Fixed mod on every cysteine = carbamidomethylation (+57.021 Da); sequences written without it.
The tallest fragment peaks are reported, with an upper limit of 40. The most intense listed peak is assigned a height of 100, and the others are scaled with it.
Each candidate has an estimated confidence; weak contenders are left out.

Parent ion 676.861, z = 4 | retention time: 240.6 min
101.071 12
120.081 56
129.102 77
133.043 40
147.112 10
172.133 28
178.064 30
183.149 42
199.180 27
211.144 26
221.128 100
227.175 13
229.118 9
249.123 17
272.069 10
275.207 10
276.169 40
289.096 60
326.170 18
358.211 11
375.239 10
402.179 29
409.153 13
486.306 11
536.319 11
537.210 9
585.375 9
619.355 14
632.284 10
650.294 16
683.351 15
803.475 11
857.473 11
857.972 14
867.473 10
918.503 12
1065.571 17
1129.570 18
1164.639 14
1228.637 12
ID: TFCQLILDPIFKVFDAIM[+15.9949]NFKK
Match confidence: 99%
Matched intensity: 68%
Backbone bonds with an ion: 12 of 21
From protein: Elongation factor 2 (EEF2, P13639)
Protein positions: 288-309
Organism: Homo sapiens
Observed mass: 2703.415 Da
Residues whose order the peaks leave open: T1-F2, I6-D8, P9-K12, F14-D15, A16-I17, N19-F20
Peak identities:
- 221.128: a2
- 129.102: y1-H2O
- 120.081: imm(F)
- 133.043: imm(C(cam))
- 402.179: int. CQL
- 326.170: int. LDP
- 1129.570: y9
- 249.123: b2
- 1065.571: y9-CH4SO
- 650.294: b5
- 683.351: y5
- 619.355: y5-CH4SO
- 857.972: y14++ 13C
- 1164.639: y10-CH4SO
- 409.153: b3
- 1228.637: y10
- 918.503: y8-CH4SO
- 101.071: imm(Q)
- 857.473: y14++
- 486.306: int. PIFK
- 358.211: int. PIF
- 536.319: y4
- 803.475: y7-CH4SO
- 275.207: y2
- 632.284: b5-H2O
- 375.239: int. FKV
- 147.112: y1
- 867.473: y7
- 585.375: int. PIFKV
- 537.210: b4

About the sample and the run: The sample under study is from Homo sapiens. The sample: material: primary fibroblasts; treatment: interleukin 1-beta; extract: cytoplasmic fraction; method: Q Exactive, data-dependent, label-free. Proteolysis was carried out with trypsin. How were the ions fragmented? By HCD.